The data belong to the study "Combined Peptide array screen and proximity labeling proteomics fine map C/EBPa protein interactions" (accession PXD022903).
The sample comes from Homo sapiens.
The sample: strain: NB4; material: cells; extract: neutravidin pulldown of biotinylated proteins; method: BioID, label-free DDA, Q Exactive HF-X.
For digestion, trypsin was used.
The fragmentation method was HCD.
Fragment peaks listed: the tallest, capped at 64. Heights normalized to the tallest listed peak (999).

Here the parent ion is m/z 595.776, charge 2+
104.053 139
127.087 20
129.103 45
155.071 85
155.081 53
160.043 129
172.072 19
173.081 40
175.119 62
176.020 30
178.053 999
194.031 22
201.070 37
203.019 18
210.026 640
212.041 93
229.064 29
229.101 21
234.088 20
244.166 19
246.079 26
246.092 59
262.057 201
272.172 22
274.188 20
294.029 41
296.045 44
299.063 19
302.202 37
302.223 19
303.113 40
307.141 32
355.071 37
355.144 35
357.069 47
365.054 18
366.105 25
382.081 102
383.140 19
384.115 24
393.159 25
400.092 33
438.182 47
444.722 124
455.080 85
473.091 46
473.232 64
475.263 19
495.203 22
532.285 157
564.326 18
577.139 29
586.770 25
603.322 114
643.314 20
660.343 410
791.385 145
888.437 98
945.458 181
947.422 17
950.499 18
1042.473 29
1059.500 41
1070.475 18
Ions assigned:
y1 +R	175.119
y2 +V	274.188
y4 +NS	475.263
y5 +G	532.285
y6 +A	603.322
y7 +G	660.343
y8 +M	791.385
y9 +P	888.437
y9++	444.722
y10 +G	945.458
y10++	473.232
y11 +N	1059.500
b2 +MN	246.092
b3 +G	303.113
y7-NH3	643.314
y11-NH3	1042.473
b2-NH3	229.064
b4-NH3	383.140
prec-H2O++	586.770
imm M	104.053
Putative peptide: MNGPMGAGNSVR
Reliability: high, 99%
Formula: C46H79N17O16S2 | Explained intensity: 35% | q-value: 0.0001 | Protein: Nuclear receptor coactivator 6 (NCOA6, Q14686) | Residues: 149-160 | Taxon: Homo sapiens | Precursor neutral mass: 1189.537 Da | Residues the ladder does not order: N9-S10